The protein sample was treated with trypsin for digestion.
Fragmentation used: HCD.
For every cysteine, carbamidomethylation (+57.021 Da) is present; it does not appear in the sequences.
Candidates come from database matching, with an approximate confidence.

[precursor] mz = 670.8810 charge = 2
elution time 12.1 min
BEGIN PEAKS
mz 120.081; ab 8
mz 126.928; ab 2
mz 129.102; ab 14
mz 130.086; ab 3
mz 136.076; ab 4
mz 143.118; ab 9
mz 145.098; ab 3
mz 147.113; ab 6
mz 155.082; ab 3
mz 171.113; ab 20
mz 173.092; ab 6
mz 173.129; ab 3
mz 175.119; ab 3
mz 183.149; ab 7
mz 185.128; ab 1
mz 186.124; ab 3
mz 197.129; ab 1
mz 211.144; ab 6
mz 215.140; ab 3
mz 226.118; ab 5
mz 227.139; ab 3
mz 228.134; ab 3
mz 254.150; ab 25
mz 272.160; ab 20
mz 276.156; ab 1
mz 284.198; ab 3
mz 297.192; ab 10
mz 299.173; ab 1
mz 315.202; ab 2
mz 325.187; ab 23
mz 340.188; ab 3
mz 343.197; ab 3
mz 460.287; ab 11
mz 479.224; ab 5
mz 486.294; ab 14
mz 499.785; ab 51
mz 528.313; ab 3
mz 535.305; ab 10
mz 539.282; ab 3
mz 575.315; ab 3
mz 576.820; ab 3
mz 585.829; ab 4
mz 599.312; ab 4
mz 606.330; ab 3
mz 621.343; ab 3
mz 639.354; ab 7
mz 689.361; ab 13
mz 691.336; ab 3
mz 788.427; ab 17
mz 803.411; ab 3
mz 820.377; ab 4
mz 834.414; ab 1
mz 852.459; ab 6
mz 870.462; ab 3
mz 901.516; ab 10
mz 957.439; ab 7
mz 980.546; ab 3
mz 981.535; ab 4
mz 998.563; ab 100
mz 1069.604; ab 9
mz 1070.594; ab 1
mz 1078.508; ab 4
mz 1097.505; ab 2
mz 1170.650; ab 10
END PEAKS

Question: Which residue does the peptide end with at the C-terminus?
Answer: Lysine, written K.

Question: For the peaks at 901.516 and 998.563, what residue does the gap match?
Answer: The spacing of 97.047 matches proline (P), whose residue mass is 97.053.

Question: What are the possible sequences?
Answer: VATAPLVNDGAGKK
Reliability: very high, 99%
Competing matches: -

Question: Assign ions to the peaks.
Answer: y1-H2O at 129.102 | y1-NH3 at 130.086 | a2 at 143.118 | internal AT-CO at 145.098 | y1 at 147.113 | internal AT-H2O at 155.082 | b2 at 171.113 | internal AT at 173.092 | internal PL-CO at 183.149 | internal GK at 186.124 | internal PL at 211.144 | b3-H2O at 254.150 | b3 at 272.160 | y3-NH3 at 315.202 | b4-H2O at 325.187 | b4 at 343.197 | y5 at 460.287 | y10²⁺ at 499.785 | y11²⁺ at 535.305 | internal PLVND at 539.282 | y6 at 575.315 | y12-H2O²⁺ at 576.820 | y12²⁺ at 585.829 | y13²⁺ at 621.343 | y7 at 689.361 | y8 at 788.427 | y9 at 901.516 | y10-H2O at 980.546 | y10-NH3 at 981.535 | y10 at 998.563 | y11 at 1069.604 | y12 at 1170.650

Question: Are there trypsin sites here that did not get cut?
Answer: Missed cleavage count: 1; located after K13.

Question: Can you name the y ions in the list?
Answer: y1, y5, y6, y7, y8, y9, y10, y11, y12 and y13.

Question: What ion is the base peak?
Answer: Peak at m/z 998.563, assigned y10: the last 10 residues (PLVNDGAGKK), charge 1+.